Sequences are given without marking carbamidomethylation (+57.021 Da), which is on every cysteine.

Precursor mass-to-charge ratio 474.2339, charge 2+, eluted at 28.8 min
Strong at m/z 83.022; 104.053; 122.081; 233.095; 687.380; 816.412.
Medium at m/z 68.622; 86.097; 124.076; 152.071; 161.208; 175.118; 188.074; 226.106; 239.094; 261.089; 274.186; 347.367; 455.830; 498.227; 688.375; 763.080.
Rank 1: MEGNLEVR
Confidence: very likely
Also possible: none close
Modifications: none; Monoisotopic mass: 946.4542 Da; Precursor error: -1.0 ppm; Observed mass: 946.453 Da
Peak assignments:
* 86.097 = immonium L/I
* 104.053 = immonium M
* 175.118 = y1+
* 233.095 = a2+
* 261.089 = b2+
* 274.186 = y2+
* 687.380 = y6+
* 816.412 = y7+

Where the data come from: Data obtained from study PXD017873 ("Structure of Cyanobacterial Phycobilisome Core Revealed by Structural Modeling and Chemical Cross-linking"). Sampled organism(s): Synechocystis sp. PCC 6803 substr. GT-S. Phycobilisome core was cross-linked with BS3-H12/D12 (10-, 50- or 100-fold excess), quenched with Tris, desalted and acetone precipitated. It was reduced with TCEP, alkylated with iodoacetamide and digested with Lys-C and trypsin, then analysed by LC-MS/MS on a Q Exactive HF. Recorded for this sample: treatment: BS3 chemical cross-linking. The digestion used trypsin. The measurements were made on Q Exactive HF.